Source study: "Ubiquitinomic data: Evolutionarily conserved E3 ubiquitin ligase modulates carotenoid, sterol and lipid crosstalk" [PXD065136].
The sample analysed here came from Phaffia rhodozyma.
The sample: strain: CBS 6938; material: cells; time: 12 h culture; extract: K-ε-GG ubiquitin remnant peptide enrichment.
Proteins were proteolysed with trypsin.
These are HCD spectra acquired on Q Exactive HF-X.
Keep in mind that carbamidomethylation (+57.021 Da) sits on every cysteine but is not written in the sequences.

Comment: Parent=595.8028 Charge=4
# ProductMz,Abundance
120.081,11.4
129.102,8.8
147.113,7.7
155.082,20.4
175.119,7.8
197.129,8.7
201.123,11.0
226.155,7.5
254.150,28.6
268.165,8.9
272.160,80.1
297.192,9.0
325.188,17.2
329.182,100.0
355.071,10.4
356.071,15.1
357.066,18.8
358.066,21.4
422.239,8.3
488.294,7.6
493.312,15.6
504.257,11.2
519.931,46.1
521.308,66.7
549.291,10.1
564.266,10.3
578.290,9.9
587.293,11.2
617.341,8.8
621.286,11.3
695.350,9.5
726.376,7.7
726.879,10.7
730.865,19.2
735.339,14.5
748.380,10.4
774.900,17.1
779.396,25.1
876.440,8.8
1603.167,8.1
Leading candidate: TVDHPANPPTSTLTNTSTVDRR
P(correct): 90%
Elemental formula: C98H162N32O37 | Theoretical neutral mass: 2379.1779 Da | Protein: Protein phosphatase (A0A0F7SIW2) | Organism: Phaffia rhodozyma | Order not shown by the fragments: T1-V2, D3-A6, T10-R21
Annotated peaks:
* 774.900 = y14^2
* 735.339 = b7
* 587.293 = y16^3
* 201.123 = b2
* 726.879 = y13^2 isotope
* 549.291 = y15^3
* 175.119 = y1
* 726.376 = y13^2